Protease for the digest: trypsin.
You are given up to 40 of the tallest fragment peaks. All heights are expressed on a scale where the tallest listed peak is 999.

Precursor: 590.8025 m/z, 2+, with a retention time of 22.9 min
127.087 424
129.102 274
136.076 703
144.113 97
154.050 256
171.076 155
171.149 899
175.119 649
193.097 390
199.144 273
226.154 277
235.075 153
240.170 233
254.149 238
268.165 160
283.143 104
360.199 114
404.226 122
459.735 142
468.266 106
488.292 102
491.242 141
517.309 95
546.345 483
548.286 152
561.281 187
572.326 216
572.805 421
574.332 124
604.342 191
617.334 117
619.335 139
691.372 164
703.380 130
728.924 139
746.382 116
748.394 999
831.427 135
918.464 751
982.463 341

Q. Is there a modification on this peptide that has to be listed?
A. Yes, namely oxidation on M4.

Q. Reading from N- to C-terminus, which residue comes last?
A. Arginine, R.

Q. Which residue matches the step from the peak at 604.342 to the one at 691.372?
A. Delta = 87.030; match: serine (S) (residue mass 87.032).

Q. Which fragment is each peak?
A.
mz,ion
171.15,a(2)
175.12,y(1)
199.14,b(2)
268.17,b(3)-H2O
404.23,y(3)
517.31,y(4)
604.34,y(5)
691.37,y(6)
748.39,y(7)
831.43,y(8)-CH4SO
918.46,y(9)-CH4SO
982.46,y(9)

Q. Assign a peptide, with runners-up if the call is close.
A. VVSM[Oxidation]GSSLQTR
Assignment confidence: 99%
Other possibilities: none in contention

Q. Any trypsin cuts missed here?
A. Zero.

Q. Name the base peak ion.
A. The peak at m/z 748.394 is y(7): the last 7 residues (GSSLQTR), charge 1+.